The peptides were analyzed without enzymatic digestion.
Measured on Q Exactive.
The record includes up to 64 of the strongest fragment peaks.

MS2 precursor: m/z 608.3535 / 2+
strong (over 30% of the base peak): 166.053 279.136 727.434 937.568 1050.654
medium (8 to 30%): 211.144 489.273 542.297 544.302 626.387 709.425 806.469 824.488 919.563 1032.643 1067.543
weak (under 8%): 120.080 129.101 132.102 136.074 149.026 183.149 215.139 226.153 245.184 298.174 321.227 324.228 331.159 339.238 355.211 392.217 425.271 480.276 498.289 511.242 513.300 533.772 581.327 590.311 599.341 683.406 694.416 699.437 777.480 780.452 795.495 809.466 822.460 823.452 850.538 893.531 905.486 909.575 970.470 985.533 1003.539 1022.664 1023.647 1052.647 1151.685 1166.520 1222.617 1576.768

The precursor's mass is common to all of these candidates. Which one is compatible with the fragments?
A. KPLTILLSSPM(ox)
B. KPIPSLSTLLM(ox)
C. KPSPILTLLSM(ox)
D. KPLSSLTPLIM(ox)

Option D.

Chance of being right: 99%
Labelled peaks: 166.05 y1 +M(ox); 279.14 y2 +I; 392.22 y3 +L; 489.27 y4 +P; 226.15 b2 +KP; 339.24 b3 +L; 513.30 b5 +SS; 626.39 b6 +L; 727.43 b7 +T; 824.49 b8 +P; 937.57 b9 +L; 1050.65 b10 +I; 215.14 y2-64; 425.27 y4-64; 321.23 b3-18; 709.43 b7-18; 355.21 b7-18^2; 806.47 b8-18; 919.56 b9-18; 1032.64 b10-18; 699.44 a7; 909.58 a9; 1022.66 a10; 599.34 p-18^2; 183.15 int(PL-28); 211.14 int(PL); 298.17 int(PLS); 324.23 int(PLI); 498.29 int(PLSSL)